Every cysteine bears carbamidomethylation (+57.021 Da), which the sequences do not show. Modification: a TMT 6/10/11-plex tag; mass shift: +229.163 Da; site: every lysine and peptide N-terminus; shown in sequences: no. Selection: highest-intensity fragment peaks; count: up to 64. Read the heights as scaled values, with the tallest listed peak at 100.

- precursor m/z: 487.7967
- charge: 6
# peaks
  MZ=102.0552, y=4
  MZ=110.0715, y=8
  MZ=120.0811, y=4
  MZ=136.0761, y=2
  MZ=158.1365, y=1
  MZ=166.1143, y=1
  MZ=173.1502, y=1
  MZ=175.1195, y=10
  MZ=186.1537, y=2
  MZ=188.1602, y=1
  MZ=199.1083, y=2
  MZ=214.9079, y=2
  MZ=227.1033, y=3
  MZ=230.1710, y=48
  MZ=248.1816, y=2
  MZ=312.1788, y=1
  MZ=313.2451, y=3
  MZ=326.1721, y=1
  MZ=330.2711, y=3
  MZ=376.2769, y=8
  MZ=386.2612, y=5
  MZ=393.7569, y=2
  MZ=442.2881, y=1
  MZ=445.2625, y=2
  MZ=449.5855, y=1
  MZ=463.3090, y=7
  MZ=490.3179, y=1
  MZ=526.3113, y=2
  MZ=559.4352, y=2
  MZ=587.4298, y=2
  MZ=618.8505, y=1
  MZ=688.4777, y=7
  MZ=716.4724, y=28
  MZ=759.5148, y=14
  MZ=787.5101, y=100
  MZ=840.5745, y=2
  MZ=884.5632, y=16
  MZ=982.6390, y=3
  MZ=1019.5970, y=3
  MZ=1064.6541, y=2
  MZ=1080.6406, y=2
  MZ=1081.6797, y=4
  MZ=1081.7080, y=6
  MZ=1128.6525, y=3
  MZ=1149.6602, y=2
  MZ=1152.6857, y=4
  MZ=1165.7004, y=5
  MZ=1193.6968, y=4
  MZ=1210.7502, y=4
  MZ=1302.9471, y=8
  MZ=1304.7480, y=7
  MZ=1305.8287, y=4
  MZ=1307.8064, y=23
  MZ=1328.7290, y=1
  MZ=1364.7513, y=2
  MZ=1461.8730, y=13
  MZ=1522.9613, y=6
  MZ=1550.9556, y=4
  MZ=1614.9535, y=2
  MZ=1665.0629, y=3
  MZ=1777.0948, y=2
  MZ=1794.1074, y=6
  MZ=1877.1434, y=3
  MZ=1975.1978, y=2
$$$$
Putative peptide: KEAPPM[+15.9949]EKPEVVKTHLR [99%]
Mods: oxidation on M6
Molecular formula: C120[13C]16H229N29[15N]4O34S
Calculated monoisotopic mass: 2920.7344 Da
Error: +0.7 ppm
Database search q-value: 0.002
From protein: Small ribosomal subunit protein uS19 (RPS15, P62841)
Measured neutral mass: 2920.737 Da
Explained peaks: immonium E 102.0552 | immonium H 110.0715 | y(1) 175.1195 | internal-PE-28 199.1083 | internal-PE 227.1033 | whole tag 230.1710 | internal-PEV 326.1721 | y(5)^2 442.2881 | y(4) 526.3113 | a(1) 559.4352 | b(1) 587.4298 | a(2) 688.4777 | b(2) 716.4724 | a(3) 759.5148 | b(3) 787.5101 | b(4) 884.5632 | y(6) 982.6390 | y(13)^2 1019.5970 | b(6)-64 1064.6541 | y(7) 1081.7080 | b(6) 1128.6525 | b(7)-64 1193.6968 | y(8) 1210.7502 | y(9) 1307.8064 | b(8)-64 1550.9556 | b(8) 1614.9535 | y(10) 1665.0629 | y(11) 1794.1074 | y(12)-64 1877.1434 | b(12)-64 1975.1978

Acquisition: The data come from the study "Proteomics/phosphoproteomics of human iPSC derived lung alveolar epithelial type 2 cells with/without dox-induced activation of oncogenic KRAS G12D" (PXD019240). Sample from Homo sapiens. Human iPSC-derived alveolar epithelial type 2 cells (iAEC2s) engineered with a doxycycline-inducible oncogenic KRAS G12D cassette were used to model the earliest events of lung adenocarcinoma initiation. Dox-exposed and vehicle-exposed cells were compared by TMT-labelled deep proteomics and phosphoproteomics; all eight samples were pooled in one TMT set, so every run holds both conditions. Sample details: strain: iPSC line with NKX2-1 GFP and SFTPC tdTomato reporters; material: iPSC-derived alveolar epithelial type 2 cells; genotype: doxycycline-inducible KRAS G12D in AAVS1; extract: whole proteome; tmt mix: doxycycline vs vehicle. Digestion: trypsin. Acquisition was done on Q Exactive HF-X. The software merged each recognised isotope cluster into one peak at charge 1.